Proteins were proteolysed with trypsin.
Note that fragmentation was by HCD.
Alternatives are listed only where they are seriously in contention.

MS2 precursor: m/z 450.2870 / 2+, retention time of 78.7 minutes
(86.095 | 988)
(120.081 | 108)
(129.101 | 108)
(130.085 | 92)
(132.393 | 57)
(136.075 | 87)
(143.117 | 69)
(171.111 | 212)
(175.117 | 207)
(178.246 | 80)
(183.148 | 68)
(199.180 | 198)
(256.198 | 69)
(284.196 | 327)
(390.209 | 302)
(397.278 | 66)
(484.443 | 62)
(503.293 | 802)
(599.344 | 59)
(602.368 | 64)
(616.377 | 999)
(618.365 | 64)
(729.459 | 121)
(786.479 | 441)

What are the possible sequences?
LGIILTNR, probability 0.99

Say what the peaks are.
- 175.117: y1
- 390.209: y3
- 503.293: y4
- 616.377: y5
- 729.459: y6
- 786.479: y7
- 171.111: b2
- 284.196: b3
- 397.278: b4
- 599.344: y5-NH3
- 143.117: a2
- 256.198: a3
- 86.095: Imm-L/I

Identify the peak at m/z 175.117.
It is y1 at m/z 175.117: the last residue (R), charge 1+.

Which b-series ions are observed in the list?
b2, b3 and b4.

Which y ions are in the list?
y1, y3, y4, y5, y6 and y7.